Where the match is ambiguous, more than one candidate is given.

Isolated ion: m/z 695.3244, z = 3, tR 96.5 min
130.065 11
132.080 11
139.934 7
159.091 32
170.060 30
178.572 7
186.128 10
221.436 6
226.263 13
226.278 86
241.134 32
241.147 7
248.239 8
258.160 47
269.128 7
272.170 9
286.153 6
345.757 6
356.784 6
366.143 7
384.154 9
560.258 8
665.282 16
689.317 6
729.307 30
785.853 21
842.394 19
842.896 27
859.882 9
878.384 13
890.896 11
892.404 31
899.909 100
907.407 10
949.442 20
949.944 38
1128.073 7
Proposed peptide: WVDLIQATQDGAGFC(cam)QPR plus a sodium ion in place of a proton (+21.982 Da), site not determined
Estimated confidence: 90%
Protein's organism: Chlamydomonas reinhardtii
Precursor neutral mass: 2082.951 Da
Fragment matches:
130.065 11 ?
132.080 11 ?
139.934 7 ?
159.091 32 Imm-W
170.060 30 ?
178.572 7 ?
186.128 10 ?
221.436 6 ?
226.263 13 ?
226.278 86 ?
241.134 32 ?
241.147 7 ?
248.239 8 ?
258.160 47 a(2)
269.128 7 ?
272.170 9 y(2)
286.153 6 b(2)
345.757 6 ?
356.784 6 ?
366.143 7 ?
384.154 9 ?
560.258 8 y(4)
665.282 16 y(12)++
689.317 6 precursor-H2O+++
729.307 30 y(13)++
785.853 21 y(14)++
842.394 19 y(15)++
842.896 27 y(15)++ M+1
859.882 9 ?
878.384 13 ?
890.896 11 y(16)-H2O++
892.404 31 y(8)
899.909 100 y(16)++
907.407 10 ?
949.442 20 y(17)++
949.944 38 y(17)++ M+1
1128.073 7 ?

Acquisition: The study covers Synechocystis sp. PCC 6803 and Chlamydomonas reinhardtii. Proteolysis: trypsin. For these spectra the fragmentation method was HCD.